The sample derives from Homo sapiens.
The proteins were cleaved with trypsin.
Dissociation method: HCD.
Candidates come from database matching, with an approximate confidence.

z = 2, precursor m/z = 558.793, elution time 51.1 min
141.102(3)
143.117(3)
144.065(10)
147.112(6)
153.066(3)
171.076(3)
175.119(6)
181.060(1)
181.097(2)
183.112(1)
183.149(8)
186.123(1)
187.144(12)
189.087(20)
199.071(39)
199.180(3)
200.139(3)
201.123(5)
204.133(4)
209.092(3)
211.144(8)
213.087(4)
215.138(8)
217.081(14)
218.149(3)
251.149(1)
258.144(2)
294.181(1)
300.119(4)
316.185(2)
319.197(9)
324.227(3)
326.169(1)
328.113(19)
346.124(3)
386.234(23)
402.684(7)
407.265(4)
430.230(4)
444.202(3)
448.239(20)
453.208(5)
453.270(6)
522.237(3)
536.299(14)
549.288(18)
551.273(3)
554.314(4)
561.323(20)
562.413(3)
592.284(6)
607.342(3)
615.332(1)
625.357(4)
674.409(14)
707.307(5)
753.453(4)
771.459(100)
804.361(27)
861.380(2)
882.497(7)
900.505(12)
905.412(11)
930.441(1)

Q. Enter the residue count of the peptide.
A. 10 residues long.

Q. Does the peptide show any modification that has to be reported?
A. Yes, the peptide carries deamidation on Q7.

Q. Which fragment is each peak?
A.
| m/z | ion |
|---|---|
| 147.112 | y1+ +K |
| 218.149 | y2+ +A |
| 319.197 | y3+ +T |
| 448.239 | y4+ +Q(+0.98) |
| 561.323 | y5+ +I |
| 674.409 | y6+ +L |
| 771.459 | y7+ +P |
| 386.234 | y7++ |
| 900.505 | y8+ +E |
| 217.081 | b2+ +DT |
| 346.124 | b3+ +E |
| 200.139 | y2-H2O+ |
| 201.123 | y2-NH3+ |
| 430.230 | y4-H2O+ |
| 753.453 | y7-H2O+ |
| 882.497 | y8-H2O+ |
| 199.071 | b2-H2O+ |
| 328.113 | b3-H2O+ |
| 189.087 | a2+ |
| 183.149 | internal-PL-CO |
| 211.144 | internal-PL |
| 324.227 | internal-PLI |
| 453.270 | internal-EPLI |
| 554.314 | internal-PLIQ(+0.98)T |
| 625.357 | internal-PLIQ(+0.98)TA |

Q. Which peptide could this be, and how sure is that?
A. DTEPLIQ(+0.98)TAK - 99%

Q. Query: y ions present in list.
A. y1, y2, y3, y4, y5, y6, y7 and y8.

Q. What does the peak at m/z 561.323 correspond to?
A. The ion y5+ accounts for m/z 561.323: the last 5 residues (IQTAK), charge 1+.

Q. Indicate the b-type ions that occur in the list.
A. b2 and b3.

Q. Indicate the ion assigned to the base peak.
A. The peak at m/z 771.459 is assigned to y7+, which represents the last 7 residues (PLIQTAK), charge 1+.